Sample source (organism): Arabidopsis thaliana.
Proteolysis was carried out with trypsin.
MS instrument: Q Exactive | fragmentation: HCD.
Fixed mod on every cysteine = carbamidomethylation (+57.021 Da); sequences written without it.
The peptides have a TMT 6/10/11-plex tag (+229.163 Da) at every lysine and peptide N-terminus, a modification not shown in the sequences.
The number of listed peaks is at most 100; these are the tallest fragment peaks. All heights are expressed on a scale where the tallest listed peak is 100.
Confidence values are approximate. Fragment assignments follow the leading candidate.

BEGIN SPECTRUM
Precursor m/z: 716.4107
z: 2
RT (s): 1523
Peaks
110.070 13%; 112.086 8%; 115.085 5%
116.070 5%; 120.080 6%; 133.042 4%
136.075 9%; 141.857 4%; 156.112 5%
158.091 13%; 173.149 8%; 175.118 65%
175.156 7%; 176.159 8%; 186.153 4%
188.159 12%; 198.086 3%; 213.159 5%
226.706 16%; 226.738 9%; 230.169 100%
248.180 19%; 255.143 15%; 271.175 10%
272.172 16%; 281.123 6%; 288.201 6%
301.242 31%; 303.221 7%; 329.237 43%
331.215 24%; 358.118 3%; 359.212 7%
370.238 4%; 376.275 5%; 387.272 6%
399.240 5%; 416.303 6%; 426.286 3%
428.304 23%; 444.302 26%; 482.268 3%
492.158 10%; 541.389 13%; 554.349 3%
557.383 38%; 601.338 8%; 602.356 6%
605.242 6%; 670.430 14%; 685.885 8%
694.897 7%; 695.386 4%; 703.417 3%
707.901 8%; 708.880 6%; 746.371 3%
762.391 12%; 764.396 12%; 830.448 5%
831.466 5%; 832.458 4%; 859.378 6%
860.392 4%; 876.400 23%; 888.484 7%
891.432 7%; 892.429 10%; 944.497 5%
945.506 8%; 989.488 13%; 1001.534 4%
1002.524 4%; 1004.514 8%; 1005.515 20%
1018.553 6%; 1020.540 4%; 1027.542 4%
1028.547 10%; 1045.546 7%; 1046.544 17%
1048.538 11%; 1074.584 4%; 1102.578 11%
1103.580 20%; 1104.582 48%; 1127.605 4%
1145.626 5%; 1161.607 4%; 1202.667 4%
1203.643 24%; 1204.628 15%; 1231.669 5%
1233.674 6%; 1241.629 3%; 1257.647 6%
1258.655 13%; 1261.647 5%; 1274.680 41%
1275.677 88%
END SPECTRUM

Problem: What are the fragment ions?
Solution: 175.118: y1 | 288.201: y2 | 387.272: y3 | 602.356: y6 | 762.391: y7 | 891.432: y8 | 1004.514: y9 | 1103.580: y10 | 329.237: b1 | 428.304: b2 | 541.389: b3 | 670.430: b4 | 830.448: b5 | 944.497: b7 | 1045.546: b8 | 158.091: y1-NH3 | 271.175: y2-NH3 | 370.238: y3-NH3 | 1027.542: b8-H2O | 301.242: a1 | 707.901: parent-NH3(2+) | 112.086: immonium R-NH3 | 133.042: immonium C(cam) | 230.169: whole tag | 831.466: b5 13C

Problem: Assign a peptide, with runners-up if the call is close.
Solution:
#1 VVLECGGTVLR (0.99)
Apparently also in the isolation window: EIEYPGQVLR (2+), giving 601.338: b3 | 764.396: b4 | 832.458: y7 | 1046.544: b7 | 1074.584: y9